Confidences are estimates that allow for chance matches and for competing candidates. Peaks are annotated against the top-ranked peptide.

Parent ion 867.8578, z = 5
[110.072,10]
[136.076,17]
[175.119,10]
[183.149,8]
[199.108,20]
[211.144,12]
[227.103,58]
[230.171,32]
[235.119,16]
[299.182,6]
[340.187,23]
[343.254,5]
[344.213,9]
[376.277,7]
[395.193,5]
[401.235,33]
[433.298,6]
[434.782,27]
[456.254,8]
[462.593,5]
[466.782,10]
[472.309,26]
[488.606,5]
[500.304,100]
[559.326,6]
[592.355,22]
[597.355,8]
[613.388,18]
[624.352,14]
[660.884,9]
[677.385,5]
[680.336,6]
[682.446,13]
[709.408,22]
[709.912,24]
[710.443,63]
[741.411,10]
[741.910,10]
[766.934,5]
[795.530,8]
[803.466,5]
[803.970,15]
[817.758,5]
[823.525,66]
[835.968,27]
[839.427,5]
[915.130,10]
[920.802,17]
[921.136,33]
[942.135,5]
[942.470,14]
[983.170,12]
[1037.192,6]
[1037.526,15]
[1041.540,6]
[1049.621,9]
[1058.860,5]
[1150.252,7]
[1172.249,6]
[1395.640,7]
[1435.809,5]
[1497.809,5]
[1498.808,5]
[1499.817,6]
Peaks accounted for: immonium H = 110.072 | immonium Y = 136.076 | cleaved tag = 230.171 | internal LPE = 340.187 | b1 = 344.213 | y1 = 376.277 | b2 = 401.235 | y2 = 433.298 | y6-CH4SO^2 = 434.782 | y6^2 = 466.782 | a3 = 472.309 | b3 = 500.304 | y9-CH4SO^2 = 592.355 | b4 = 597.355 | y4-CH4SO = 613.388 | y9^2 = 624.352 | y4 = 677.385 | internal PPDRVD = 680.336 | a5 = 682.446 | y11-CH4SO^2 = 709.408 | y11-CH4SO^2+i = 709.912 | b5 = 710.443 | y11^2 = 741.411 | y11^2+i = 741.910 | a6 = 795.530 | b6 = 823.525 | y22^3 = 942.135 | y22^3+i = 942.470 | b8 = 1049.621
Ranking:
* (+229.16)-NGVPLLPELYSVPPDRVDEEYQNPHTVDRVPM(+15.99)GK(+229.16) (confidence 90%)
PTMs: a TMT 6/10/11-plex tag on the N-terminus, oxidation on M32 and a TMT 6/10/11-plex tag on K34; Theoretical neutral mass: 4334.2411 Da; Precursor mass error: +2.7 ppm; Matched intensity: 62%; Bond coverage: 14 of 33; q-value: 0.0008; From protein: Phosphorylase b kinase regulatory subunit alpha, skeletal muscle isoform (Phka1, P18826)

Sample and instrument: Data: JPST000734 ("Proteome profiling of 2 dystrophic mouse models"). The sample analysed here came from Mus musculus. Conditions of this sample: strain: C57BL/6 background; material: tibialis anterior muscle; health: mixed: healthy and Duchenne muscular dystrophy models; time: 80 weeks of age; multiplexed genotypes: wild type, mdx, mdx52 (3 mice each); fraction: IEF fraction 59. Digestion: trypsin. Data were collected with HCD fragmentation on Q Exactive.